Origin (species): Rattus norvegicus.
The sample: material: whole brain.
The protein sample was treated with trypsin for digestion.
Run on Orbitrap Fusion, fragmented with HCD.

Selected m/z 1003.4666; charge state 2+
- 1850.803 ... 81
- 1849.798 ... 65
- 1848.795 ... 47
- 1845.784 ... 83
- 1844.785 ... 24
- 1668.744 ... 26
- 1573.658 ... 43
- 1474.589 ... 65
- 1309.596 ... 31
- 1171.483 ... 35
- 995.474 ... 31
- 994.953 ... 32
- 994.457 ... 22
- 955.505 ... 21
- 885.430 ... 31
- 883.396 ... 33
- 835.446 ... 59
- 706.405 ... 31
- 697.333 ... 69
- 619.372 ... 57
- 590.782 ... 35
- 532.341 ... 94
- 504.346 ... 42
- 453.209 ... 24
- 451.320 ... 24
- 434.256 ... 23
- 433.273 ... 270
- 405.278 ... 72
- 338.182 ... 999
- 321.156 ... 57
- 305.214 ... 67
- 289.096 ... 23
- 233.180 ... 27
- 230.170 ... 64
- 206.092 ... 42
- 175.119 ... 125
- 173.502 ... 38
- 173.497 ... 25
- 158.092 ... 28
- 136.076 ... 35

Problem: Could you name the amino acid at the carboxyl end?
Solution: R (arginine).

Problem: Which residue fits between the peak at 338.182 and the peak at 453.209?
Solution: Measured gap 115.027 versus residue mass 115.027: a match to aspartate (D).

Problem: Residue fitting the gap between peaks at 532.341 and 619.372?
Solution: Gap: 87.031 | Match: serine (S) | Residue mass: 87.032

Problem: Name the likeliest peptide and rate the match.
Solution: [+304.2071]-QVSSEC[+57.0215]QGEMLDYR
Match probability: 0.99

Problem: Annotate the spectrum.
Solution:
136.076,immonium Y
158.092,y1-17
175.119,y1
289.096,int. C[+57.0215]Q
305.214,whole tag
321.156,y2-17
338.182,y2
405.278,a1
433.273,b1
453.209,y3
504.346,a2
532.341,b2
619.372,b3
697.333,y5
706.405,b4
835.446,b5
883.396,y7
994.457,precursor-18^2
994.953,precursor-17^2
995.474,b6
1171.483,y9
1309.596,b9
1474.589,y12
1573.658,y13
1668.744,b12

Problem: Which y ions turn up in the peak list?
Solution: y1, y2, y3, y5, y7, y9, y12 and y13.